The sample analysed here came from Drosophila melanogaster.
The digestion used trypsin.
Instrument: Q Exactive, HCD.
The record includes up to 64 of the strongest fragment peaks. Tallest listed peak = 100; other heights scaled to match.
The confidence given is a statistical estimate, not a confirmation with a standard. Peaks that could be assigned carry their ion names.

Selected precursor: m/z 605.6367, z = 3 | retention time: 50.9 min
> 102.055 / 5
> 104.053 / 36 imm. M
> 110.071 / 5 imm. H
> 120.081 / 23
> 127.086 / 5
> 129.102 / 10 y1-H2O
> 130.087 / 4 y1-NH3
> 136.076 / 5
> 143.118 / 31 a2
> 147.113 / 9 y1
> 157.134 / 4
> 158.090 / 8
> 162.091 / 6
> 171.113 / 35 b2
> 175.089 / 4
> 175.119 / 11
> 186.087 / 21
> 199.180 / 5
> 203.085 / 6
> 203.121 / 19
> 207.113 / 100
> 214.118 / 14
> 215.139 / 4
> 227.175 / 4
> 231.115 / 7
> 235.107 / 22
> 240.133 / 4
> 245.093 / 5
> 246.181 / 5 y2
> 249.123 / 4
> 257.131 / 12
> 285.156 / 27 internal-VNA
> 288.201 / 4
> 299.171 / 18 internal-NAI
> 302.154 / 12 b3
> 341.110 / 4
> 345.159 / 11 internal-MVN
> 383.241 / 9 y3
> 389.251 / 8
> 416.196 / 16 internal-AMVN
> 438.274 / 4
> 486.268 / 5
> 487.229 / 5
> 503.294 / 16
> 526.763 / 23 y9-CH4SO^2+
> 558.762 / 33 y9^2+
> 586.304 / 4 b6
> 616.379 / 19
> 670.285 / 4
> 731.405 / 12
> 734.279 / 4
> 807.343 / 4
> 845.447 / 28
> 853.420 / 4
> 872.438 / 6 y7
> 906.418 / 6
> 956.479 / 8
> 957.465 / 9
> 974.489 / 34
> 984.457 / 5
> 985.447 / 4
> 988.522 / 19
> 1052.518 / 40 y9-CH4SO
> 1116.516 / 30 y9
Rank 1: VAMVNAIPM[Oxidation]NM[Oxidation]LDHVK
Reliability: 99%
Modifications: oxidation on M9 and oxidation on M11
Formula: C77H131N21O23S3
Calculated monoisotopic mass: 1813.8889 Da
Precursor error: -0.3 ppm
Intensity explained: 42%
Backbone bonds with an ion: 8 of 15
Source protein: FACT complex subunit spt16 (dre4, Q8IRG6)
Protein's organism: Drosophila melanogaster